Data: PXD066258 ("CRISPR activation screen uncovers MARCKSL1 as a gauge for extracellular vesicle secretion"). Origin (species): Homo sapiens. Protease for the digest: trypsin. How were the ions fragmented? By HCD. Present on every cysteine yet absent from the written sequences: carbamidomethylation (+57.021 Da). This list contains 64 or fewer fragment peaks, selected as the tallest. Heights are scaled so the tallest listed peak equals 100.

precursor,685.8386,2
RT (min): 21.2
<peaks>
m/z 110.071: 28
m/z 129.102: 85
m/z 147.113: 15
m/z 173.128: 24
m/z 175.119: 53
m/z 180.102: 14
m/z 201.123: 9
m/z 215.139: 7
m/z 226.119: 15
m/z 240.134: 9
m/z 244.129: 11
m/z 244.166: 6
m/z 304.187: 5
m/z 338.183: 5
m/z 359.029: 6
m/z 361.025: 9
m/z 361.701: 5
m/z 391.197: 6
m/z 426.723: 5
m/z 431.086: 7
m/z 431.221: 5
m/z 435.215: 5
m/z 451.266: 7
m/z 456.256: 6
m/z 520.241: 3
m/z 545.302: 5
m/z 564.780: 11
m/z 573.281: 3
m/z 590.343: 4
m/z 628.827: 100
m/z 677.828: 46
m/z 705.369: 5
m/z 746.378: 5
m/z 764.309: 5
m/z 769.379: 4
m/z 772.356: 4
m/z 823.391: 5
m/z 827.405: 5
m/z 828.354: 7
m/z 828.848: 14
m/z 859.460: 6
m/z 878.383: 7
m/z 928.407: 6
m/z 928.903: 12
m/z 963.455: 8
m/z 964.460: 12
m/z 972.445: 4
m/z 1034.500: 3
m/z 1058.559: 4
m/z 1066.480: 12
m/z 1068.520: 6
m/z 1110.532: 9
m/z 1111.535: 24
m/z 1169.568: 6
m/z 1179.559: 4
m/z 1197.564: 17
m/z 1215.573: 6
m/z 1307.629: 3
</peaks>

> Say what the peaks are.
175.119  y(1) +R
338.183  y(2) +Y
451.266  y(3) +I
361.701  y(5)²⁺ +DR
244.129  b(2) +DK
391.197  b(3) +F
520.241  b(4) +E
764.309  b(6) +ED
590.343  y(4)-NH3
705.369  y(5)-NH3
963.455  y(7)-NH3
226.119  b(2)-H2O

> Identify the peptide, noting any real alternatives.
{"DKFEEDRIYR": 0.99}

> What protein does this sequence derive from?
Acetyl-CoA carboxylase 1 (ACACA, Q13085), residues 1362 to 1371.

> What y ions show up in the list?
y1, y2, y3 and y5.

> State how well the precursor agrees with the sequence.
The calculated m/z equals 685.8386; accordingly, the error equals 0.0 ppm.